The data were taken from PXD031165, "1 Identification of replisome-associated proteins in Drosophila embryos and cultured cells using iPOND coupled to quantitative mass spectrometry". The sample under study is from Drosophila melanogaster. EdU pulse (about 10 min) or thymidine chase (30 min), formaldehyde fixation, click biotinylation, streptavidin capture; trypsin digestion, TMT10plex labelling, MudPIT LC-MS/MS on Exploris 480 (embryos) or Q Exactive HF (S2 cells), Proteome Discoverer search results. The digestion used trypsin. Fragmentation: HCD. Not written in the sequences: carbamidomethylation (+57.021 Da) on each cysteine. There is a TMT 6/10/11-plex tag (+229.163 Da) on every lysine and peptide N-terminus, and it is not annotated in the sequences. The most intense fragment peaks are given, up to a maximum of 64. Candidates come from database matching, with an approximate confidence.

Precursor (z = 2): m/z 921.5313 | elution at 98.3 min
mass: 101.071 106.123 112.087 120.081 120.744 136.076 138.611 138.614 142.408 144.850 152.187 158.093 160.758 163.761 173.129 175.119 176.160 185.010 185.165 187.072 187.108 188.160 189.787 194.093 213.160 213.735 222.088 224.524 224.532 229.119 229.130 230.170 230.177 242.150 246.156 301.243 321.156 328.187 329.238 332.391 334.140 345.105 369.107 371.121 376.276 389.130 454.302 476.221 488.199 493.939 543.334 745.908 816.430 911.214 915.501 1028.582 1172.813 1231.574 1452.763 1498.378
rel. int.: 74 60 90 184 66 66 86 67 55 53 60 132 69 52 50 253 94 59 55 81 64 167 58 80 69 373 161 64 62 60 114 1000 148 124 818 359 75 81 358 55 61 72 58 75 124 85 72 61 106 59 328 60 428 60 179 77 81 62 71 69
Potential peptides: {"VVDASDVLLQVLDAR": "99%"}
Mods: only the fixed ones | Chemical formula: C78[13C]4H141N20[15N]O26 | Calculated monoisotopic mass: 1841.0461 Da | Share of listed intensity explained: 54% | Backbone bonds with an ion: 7 of 14 | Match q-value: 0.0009 | From protein: Nucleolar GTP-binding protein 2 (Ns2, Q7JXU4) | Protein positions: 218-232 | Organism: Drosophila melanogaster
Annotated peaks: 101.07 [imm(Q)]; 112.09 [imm(R-NH3)]; 158.09 [y1-NH3]; 175.12 [y1]; 229.13 [y2-NH3]; 230.17 [whole tag]; 246.16 [y2]; 301.24 [a1]; 328.19 [internal DVL]; 329.24 [b1]; 389.13 [internal DASD]; 454.30 [internal VLLQ]; 543.33 [b3]; 816.43 [b6]; 915.50 [b7]; 1028.58 [b8]